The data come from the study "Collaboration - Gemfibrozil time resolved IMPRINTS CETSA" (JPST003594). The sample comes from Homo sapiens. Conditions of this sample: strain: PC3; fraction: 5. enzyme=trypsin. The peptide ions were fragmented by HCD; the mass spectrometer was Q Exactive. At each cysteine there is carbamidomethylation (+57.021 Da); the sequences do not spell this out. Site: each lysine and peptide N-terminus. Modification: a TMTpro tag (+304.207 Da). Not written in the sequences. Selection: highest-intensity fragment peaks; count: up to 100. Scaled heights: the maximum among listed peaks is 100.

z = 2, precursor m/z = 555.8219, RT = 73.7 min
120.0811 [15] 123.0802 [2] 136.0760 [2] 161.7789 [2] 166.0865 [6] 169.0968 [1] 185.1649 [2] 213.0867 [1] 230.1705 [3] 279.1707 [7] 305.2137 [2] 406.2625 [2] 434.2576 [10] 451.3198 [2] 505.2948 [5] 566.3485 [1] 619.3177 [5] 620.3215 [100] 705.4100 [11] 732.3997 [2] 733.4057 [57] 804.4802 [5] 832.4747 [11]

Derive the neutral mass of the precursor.
Take the m/z, subtract 1.00728, multiply what remains by 2, and you get 1109.629 Da.

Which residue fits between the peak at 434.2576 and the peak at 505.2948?
The gap equals 71.0372 and corresponds to alanine (A), which has a residue mass of 71.0371.

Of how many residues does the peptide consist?
It contains 7 residues.

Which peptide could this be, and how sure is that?
EADLVFI (0.95)

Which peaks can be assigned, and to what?
279.1707: y2+, 434.2576: b1+, 505.2948: b2+, 620.3215: b3+, 733.4057: b4+, 832.4747: b5+, 406.2625: a1+, 705.4100: a4+, 804.4802: a5+, 120.0811: F immonium, 305.2137: cleaved tag